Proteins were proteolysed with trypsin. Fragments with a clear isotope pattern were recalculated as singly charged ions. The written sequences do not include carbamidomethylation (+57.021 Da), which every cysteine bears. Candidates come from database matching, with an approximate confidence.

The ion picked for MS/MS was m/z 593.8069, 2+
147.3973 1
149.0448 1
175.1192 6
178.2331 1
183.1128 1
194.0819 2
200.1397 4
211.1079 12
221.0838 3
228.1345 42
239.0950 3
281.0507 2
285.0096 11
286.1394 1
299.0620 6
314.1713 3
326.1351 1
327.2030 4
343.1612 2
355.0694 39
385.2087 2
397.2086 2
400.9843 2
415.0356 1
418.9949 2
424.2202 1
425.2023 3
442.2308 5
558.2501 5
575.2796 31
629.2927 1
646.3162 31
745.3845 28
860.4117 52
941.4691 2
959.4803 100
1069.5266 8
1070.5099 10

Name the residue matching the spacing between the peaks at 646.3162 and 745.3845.
Here the gap is 99.0683, a match for valine (V) with its residue mass of 99.0684.

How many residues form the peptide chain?
Number of residues: 11.

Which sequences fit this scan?
VQVDVAPTSDR (confidence 99%)

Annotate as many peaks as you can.
y_1: 175.12
a_2: 200.14
b_2-NH3: 211.11
b_2: 228.13
int. DVA: 286.14
int. VDV: 314.17
b_3: 327.20
int. QVD: 343.16
int. VDVA: 385.21
b_4-H2O: 424.22
b_4-NH3: 425.20
b_4: 442.23
y_5-NH3: 558.25
y_5: 575.28
y_6-NH3: 629.29
y_6: 646.32
y_7: 745.38
y_8: 860.41
y_9-H2O: 941.47
y_9: 959.48
y_10-H2O: 1069.53
y_10-NH3: 1070.51

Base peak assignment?
Peak m/z 959.4803 -> y_9: the last 9 residues (VDVAPTSDR), charge 1+.